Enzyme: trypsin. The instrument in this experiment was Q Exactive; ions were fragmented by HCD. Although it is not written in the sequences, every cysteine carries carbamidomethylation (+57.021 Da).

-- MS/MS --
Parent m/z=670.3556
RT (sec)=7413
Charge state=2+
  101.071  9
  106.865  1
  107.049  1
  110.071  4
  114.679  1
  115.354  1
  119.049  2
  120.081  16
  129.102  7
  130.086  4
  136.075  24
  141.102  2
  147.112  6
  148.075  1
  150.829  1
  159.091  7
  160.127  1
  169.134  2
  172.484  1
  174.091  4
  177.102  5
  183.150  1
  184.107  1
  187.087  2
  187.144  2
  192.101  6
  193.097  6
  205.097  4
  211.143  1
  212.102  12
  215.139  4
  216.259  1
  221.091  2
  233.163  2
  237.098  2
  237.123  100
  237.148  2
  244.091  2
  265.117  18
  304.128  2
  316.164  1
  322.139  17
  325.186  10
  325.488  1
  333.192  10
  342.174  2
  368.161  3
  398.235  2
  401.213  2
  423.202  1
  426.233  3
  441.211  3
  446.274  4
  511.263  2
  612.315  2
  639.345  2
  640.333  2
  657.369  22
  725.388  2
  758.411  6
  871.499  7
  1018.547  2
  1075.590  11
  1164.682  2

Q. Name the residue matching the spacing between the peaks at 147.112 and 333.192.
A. The peaks are 186.080 apart, matching tryptophan (W) with residue mass 186.079.

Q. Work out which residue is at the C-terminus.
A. K = lysine.

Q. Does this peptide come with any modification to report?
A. None.

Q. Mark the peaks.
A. 120.081 (Imm-F); 129.102 (y1-H2O); 130.086 (y1-NH3); 136.075 (Imm-Y); 147.112 (y1); 159.091 (Imm-W); 177.102 (internal GF-CO); 184.107 (internal PN-CO); 187.144 (internal LT-CO); 193.097 (internal YG-CO); 205.097 (internal GF); 212.102 (internal PN); 215.139 (internal LT); 221.091 (internal YG); 237.123 (a2); 265.117 (b2); 304.128 (b3-H2O); 316.164 (y2-NH3); 322.139 (b3); 325.186 (internal PNL); 333.192 (y2); 368.161 (internal YGF); 426.233 (internal LTPN); 446.274 (y3); 511.263 (internal PNLW); 657.369 (y5); 758.411 (y6); 871.499 (y7); 1075.590 (y9)

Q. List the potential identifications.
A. TYGFLTPNLWK
Certainty: 99%
Close rivals: none close